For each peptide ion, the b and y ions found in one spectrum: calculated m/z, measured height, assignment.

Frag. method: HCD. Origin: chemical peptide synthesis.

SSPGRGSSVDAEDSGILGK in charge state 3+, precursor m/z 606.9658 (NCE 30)
147.1128	57.8 <y1>
159.1128	10.7 <y3²⁺>
175.0713	17.4 <b2>
204.1343	75.2 <y2>
317.2183	70.1 <y3>
465.7174	20.9 <b10²⁺>
487.3239	29.7 <y5>
501.2360	14.8 <b11²⁺>
574.3559	65.1 <y6>
689.3828	100.0 <y7>
695.2975	15.6 <b15²⁺>
716.3322	56.3 <b8>
815.4006	57.5 <b9>
818.4254	69.4 <y8>
822.9130	36.9 <y17²⁺>
889.4625	50.1 <y9>
930.4276	64.1 <b10>
1001.4647	22.5 <b11>
1004.4895	65.1 <y10>

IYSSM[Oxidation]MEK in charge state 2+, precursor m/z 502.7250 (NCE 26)
147.1128	2.1 <y1>
276.1554	1.5 <y2>
277.1547	18.2 <b2>
364.1867	2.1 <b3>
364.6513	0.3 <y6²⁺>
407.1959	1.9 <y3>
446.1830	3.1 <y7²⁺>
554.2313	1.6 <y4>
641.2633	6.8 <y5>
728.2953	100.0 <y6>
729.2946	31.6 <b6>
891.3586	41.4 <y7>

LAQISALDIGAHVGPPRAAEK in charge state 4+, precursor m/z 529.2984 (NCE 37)
147.1128	29.9 <y1>
185.1284	48.1 <b2>
313.1870	47.9 <b3>
354.5332	4.2 <y10³⁺>
384.7218	8.0 <y7²⁺>
397.2194	8.3 <y12³⁺>
413.2325	14.0 <y8²⁺>
418.2296	4.2 <y4>
434.9141	14.5 <y13³⁺>
462.7667	8.4 <y9²⁺>
473.2564	9.0 <y14³⁺>
510.9511	8.7 <y15³⁺>
531.2961	39.6 <y10²⁺>
534.6301	2.4 <y16³⁺>
566.3213	3.4 <b17³⁺>
566.8147	11.9 <y11²⁺>
595.3254	58.7 <y12²⁺>
595.8300	34.8 <b12²⁺>
651.8675	41.4 <y13²⁺>
671.3835	7.9 <y6>
709.3810	64.4 <y14²⁺>
765.9230	36.7 <y15²⁺>
768.4363	31.3 <y7>
801.4415	21.0 <y16²⁺>
812.4512	8.1 <b8>
825.4577	100.0 <y8>
844.9576	37.5 <y17²⁺>
901.4996	6.2 <y18²⁺>
924.5261	36.6 <y9>
925.5353	18.5 <b9>
982.5568	3.8 <b10>
1061.5851	11.6 <y10>
1132.6222	2.4 <y11>
1189.6437	13.0 <y12>
1190.6528	7.7 <b12>

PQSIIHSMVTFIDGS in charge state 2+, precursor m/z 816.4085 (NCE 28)
106.0499	8.1 <y1>
163.0713	16.6 <y2>
226.1186	34.0 <b2>
278.0983	28.0 <y3>
313.1506	8.8 <b3>
391.1823	23.0 <y4>
426.2347	16.7 <b4>
447.7287	10.9 <b8²⁺>
497.2629	37.9 <b9²⁺>
538.2507	18.5 <y5>
547.7868	100.0 <b10²⁺>
621.3210	82.7 <b11²⁺>
639.2985	14.8 <y6>
676.3777	27.0 <b6>
677.8630	25.7 <b12²⁺>
735.3765	88.7 <b13²⁺>
763.4097	11.6 <b7>
763.8872	19.0 <b14²⁺>
894.4502	28.5 <b8>
993.5186	79.7 <b9>
1094.5663	51.7 <b10>
1241.6348	64.3 <b11>
1354.7188	27.3 <b12>
1406.6985	12.9 <y13>

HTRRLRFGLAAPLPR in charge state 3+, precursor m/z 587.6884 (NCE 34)
175.1190	100.0 <y1>
239.1139	3.6 <b2>
241.6579	3.6 <y4²⁺>
272.1717	13.6 <y2>
276.1617	4.3 <b4²⁺>
395.2150	4.1 <b3>
410.7543	5.6 <b6²⁺>
482.3085	17.4 <y4>
549.3326	4.0 <y10²⁺>
553.3456	12.9 <y5>
569.3412	4.5 <b9²⁺>
605.8746	8.2 <y11²⁺>
624.3828	13.2 <y6>
640.3784	28.6 <b11²⁺>
683.9251	11.6 <y12²⁺>
688.9047	8.0 <b12²⁺>
745.4468	29.2 <b13²⁺>
793.9731	5.7 <b14²⁺>
794.4883	20.2 <y8>
941.5567	15.6 <y9>

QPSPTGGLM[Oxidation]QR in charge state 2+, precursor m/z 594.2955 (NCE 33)
175.1190	64.2 <y1>
226.1186	9.1 <b2>
303.1775	16.2 <y2>
313.1506	10.4 <b3>
438.2238	79.3 <y8²⁺>
450.2129	16.2 <y3>
563.2970	12.1 <y4>
620.3185	32.5 <y5>
677.3399	100.0 <y6>
778.3876	50.9 <y7>
875.4404	44.8 <y8>
962.4724	47.0 <y9>

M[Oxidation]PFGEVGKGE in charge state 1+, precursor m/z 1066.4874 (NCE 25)
245.0954	7.1 <b2>
333.1768	10.3 <y3>
390.1983	27.1 <y4>
392.1638	13.6 <b3>
449.1853	6.5 <b4>
489.2667	34.2 <y5>
578.2279	61.1 <b5>
618.3093	16.3 <y6>
675.3308	77.1 <y7>
677.2963	100.0 <b6>
734.3178	27.1 <b7>
822.3992	53.7 <y8>
862.4128	70.8 <b8>
919.4342	44.7 <b9>
919.4520	44.7 <y9>

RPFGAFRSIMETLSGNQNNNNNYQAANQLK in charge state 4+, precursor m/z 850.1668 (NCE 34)
147.1128	47.4 <y1>
260.1969	42.0 <y2>
388.2554	17.5 <y3>
502.2984	48.9 <y4>
516.7905	12.8 <b9²⁺>
573.3355	59.4 <y5>
582.3108	33.8 <b10²⁺>
644.3726	82.7 <y6>
646.8320	59.8 <b11²⁺>
697.3559	69.7 <b12²⁺>
753.8979	80.5 <b13²⁺>
772.4312	38.1 <y7>
797.4139	46.6 <b14²⁺>
825.9247	63.3 <b15²⁺>
882.9462	100.0 <b16²⁺>
935.4945	29.0 <y8>
946.9754	33.0 <b17²⁺>
1003.9969	34.7 <b18²⁺>
1049.5375	22.8 <y9>
1061.0183	20.4 <b19²⁺>
1163.5803	22.8 <y10>

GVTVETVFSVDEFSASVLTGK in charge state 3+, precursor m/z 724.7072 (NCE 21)
157.0972	41.4 <b2>
258.1448	52.3 <b3>
455.2556	22.0 <y9²⁺>
675.4036	22.7 <y7>
762.4356	29.6 <y8>
843.9329	49.2 <y16²⁺>
908.4542	100.0 <y17²⁺>
909.5040	36.8 <y9>
957.9884	38.5 <y18²⁺>
1008.5122	75.2 <y19²⁺>

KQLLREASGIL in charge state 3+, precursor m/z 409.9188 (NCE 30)
132.1019	100.0 <y1>
245.1860	1.2 <y2>
257.1608	2.5 <b2>
420.2585	3.6 <b7²⁺>
463.7745	8.9 <b8²⁺>
492.2853	78.6 <b9²⁺>
548.8273	30.2 <b10²⁺>
639.4301	1.6 <b5>
768.4727	1.9 <b6>
839.5098	2.4 <b7>
983.5632	55.4 <b9>

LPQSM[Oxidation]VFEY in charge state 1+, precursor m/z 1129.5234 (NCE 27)
211.1441	6.9 <b2>
311.1237	3.5 <y2>
339.2027	12.8 <b3>
426.2347	23.1 <b4>
458.1922	4.4 <y3>
573.2701	60.4 <b5>
672.3385	100.0 <b6>
704.2960	4.7 <y5>
819.4069	38.5 <b7>
948.4495	68.3 <b8>
1016.4393	37.8 <y8>

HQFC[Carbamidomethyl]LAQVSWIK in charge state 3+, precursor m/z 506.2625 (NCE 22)
147.1128	11.9 <y1>
260.1969	8.6 <y2>
266.1248	3.8 <b2>
287.1155	35.8 <b4²⁺>
316.6920	8.4 <y5²⁺>
343.6576	46.8 <b5²⁺>
379.1761	57.9 <b6²⁺>
380.7213	12.6 <y6²⁺>
413.1932	4.3 <b3>
416.2398	11.1 <y7²⁺>
443.2054	12.0 <b7²⁺>
446.2762	8.7 <y3>
472.7818	2.6 <y8²⁺>
492.7396	8.7 <b8²⁺>
533.3082	49.4 <y4>
536.2557	2.8 <b9²⁺>
573.2238	66.3 <b4>
632.3766	74.3 <y5>
686.3079	94.1 <b5>
757.3450	37.7 <b6>
760.4352	100.0 <y6>
831.4723	34.7 <y7>
885.4036	22.2 <b7>
944.5564	4.0 <y8>